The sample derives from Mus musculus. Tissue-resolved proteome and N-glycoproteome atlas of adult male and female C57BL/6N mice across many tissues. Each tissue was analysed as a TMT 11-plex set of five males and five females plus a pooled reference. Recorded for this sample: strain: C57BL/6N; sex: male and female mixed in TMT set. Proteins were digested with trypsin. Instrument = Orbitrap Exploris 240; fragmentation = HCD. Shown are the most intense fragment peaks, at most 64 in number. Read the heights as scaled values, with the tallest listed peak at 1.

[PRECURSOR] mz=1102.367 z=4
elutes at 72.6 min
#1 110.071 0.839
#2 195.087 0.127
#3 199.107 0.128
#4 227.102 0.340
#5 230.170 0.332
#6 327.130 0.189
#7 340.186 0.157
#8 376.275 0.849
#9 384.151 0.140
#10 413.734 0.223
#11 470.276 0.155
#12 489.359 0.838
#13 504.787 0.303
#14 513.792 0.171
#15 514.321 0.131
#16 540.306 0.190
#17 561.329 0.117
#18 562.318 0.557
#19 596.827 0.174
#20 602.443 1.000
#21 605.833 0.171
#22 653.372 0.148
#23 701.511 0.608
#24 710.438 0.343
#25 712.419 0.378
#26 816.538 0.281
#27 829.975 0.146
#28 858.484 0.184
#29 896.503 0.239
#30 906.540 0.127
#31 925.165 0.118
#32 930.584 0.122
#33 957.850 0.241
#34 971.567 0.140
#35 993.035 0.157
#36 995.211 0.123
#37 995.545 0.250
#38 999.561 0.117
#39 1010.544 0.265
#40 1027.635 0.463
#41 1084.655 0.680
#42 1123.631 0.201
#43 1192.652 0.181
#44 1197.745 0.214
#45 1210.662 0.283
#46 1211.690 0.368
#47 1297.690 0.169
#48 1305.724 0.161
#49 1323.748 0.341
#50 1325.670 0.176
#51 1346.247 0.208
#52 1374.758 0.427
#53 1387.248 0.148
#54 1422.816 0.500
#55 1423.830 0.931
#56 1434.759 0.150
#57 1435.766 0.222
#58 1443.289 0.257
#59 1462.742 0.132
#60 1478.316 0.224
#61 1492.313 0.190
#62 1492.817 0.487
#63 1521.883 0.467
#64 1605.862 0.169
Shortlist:
1. [+42.0106]-AAPAK[+229.1629]GENLSLVVHGPGDIRLENYPIPELGPNDVLLK[+229.1629] (99%)
Elemental formula: C194[13C]8H327N49[15N]2O58
Calculated monoisotopic mass: 4405.4415 Da
Explained intensity: 84%
Backbone bonds with an ion: 23 of 36
Neutral mass: 4405.439 Da
Explained peaks:
m/z 110.071: imm H
m/z 195.087: internal-HG
m/z 199.107: internal-PE-CO
m/z 227.102: internal-PE
m/z 230.170: whole tag
m/z 327.130: internal-PND
m/z 340.186: internal-IPE
m/z 376.275: y1
m/z 384.151: internal-GPND
m/z 489.359: y2
m/z 514.321: y7²⁺
m/z 562.318: b9²⁺
m/z 596.827: b10-H2O²⁺
m/z 602.443: y3
m/z 605.833: b10²⁺
m/z 653.372: b11-H2O²⁺
m/z 701.511: y4
m/z 710.438: b5
m/z 712.419: y11²⁺
m/z 816.538: y5
m/z 829.975: b14²⁺
m/z 858.484: b15²⁺
m/z 896.503: b7
m/z 925.165: b24³⁺
m/z 930.584: y6
m/z 993.035: b18²⁺
m/z 995.211: b26³⁺
m/z 995.545: y25³⁺
m/z 1010.544: b8
m/z 1027.635: y7
m/z 1084.655: y8
m/z 1123.631: b9
m/z 1192.652: b10-H2O
m/z 1197.745: y9
m/z 1210.662: b10
m/z 1211.690: y19²⁺
m/z 1323.748: b11
m/z 1346.247: y22²⁺
m/z 1374.758: y23²⁺
m/z 1387.248: b24²⁺
m/z 1422.816: b12
m/z 1423.830: y11
m/z 1435.766: b25²⁺
m/z 1443.289: y24²⁺
m/z 1492.313: b26²⁺
m/z 1492.817: y25²⁺
m/z 1521.883: b13